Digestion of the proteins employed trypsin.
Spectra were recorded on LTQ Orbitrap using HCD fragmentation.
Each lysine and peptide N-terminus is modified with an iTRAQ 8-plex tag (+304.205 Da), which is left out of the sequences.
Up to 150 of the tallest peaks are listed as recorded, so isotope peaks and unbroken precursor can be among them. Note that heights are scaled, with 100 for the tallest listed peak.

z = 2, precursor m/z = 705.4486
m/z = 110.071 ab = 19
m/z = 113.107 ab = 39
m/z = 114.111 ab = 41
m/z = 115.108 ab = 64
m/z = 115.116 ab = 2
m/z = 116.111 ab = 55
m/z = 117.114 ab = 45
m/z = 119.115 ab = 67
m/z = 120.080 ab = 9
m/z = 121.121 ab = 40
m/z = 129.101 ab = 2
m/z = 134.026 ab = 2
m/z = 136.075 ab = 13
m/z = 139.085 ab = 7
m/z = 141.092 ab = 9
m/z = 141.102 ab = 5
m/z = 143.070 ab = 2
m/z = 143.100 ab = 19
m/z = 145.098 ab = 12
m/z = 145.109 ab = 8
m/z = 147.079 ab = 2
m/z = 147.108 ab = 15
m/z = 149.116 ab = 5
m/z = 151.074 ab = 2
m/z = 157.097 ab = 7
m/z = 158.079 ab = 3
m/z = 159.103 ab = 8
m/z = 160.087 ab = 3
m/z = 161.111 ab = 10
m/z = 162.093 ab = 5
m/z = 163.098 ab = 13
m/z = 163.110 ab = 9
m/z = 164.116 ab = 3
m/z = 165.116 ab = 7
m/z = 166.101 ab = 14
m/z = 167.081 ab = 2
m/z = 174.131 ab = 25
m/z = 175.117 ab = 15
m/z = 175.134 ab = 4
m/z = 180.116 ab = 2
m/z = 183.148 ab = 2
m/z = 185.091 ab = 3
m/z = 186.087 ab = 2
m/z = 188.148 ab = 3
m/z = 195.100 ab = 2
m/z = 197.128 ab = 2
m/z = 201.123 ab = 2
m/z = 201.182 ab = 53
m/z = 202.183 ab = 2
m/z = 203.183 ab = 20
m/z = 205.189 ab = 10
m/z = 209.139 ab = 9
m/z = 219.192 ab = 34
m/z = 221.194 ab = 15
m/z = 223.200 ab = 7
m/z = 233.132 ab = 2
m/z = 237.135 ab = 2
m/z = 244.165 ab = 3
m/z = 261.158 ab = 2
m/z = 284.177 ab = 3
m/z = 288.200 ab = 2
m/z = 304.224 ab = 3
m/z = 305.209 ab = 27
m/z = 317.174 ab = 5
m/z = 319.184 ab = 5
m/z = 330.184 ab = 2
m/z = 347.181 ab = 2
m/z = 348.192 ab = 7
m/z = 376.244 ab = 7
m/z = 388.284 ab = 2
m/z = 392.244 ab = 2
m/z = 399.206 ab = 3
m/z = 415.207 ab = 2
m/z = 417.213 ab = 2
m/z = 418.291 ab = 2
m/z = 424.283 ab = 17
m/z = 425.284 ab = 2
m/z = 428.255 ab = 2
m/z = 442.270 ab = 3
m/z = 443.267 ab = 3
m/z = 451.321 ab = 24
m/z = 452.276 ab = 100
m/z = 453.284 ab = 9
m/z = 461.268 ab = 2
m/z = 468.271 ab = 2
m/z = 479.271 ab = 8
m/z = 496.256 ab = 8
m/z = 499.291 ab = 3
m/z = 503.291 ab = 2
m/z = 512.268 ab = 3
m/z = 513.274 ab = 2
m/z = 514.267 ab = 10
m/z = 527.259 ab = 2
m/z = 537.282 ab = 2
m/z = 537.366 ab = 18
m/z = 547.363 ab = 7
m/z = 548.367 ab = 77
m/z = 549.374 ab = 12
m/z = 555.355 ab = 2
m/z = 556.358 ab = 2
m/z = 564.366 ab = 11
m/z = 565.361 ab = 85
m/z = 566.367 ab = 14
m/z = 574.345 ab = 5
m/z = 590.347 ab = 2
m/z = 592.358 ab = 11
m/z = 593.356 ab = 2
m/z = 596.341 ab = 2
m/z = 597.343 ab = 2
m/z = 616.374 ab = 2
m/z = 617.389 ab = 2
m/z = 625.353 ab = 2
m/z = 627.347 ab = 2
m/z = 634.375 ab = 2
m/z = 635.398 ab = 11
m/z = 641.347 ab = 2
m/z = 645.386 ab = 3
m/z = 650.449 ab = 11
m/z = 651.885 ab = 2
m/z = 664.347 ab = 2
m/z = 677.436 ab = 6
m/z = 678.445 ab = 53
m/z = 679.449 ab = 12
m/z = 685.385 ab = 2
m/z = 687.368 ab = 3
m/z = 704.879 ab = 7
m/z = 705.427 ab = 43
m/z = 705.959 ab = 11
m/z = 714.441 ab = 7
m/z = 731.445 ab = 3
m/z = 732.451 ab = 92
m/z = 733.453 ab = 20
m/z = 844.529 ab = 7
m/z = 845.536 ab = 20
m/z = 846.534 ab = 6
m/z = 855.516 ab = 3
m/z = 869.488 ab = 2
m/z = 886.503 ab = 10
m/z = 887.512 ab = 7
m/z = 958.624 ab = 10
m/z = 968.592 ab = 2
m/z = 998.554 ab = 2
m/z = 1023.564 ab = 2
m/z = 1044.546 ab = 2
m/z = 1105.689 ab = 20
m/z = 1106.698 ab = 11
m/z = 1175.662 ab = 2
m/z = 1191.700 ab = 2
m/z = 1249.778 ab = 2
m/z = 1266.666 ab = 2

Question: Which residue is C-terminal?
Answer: Lysine [K].

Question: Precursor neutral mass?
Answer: It comes to 1408.883 Da, via (m/z − 1.00728) × 2.

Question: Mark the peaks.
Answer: 451.321 y1; 548.367 y2; 635.398 y3; 732.451 y4; 845.536 y5; 958.624 y6; 452.276 b1; 565.361 b2; 678.445 b3; 617.389 y3-H2O; 714.441 y4-H2O; 424.283 a1; 537.366 a2; 650.449 a3; 157.097 internal PS-CO; 167.081 internal PS-H2O; 185.091 internal PS; 305.209 whole tag; 113.107 reporter ion; 114.111 reporter ion; 115.108 reporter ion; 115.116 reporter ion; 116.111 reporter ion; 117.114 reporter ion; 119.115 reporter ion; 121.121 reporter ion; 425.284 a1 iso1; 453.284 b1 iso1; 549.374 y2 iso1; 566.367 b2 iso1; 679.449 b3 iso1; 733.453 y4 iso1; 846.534 y5 iso1

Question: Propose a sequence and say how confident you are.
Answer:
- FIIPSPK [high, 98%]

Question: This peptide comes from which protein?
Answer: Apolipoprotein B (APOB, E1BNR0), residues 921 to 927.

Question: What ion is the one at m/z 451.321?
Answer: The m/z 451.321 peak is y1, meaning the last residue (K), charge 1+.

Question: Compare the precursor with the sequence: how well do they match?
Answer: Computed m/z 705.4524, giving -5.5 ppm error.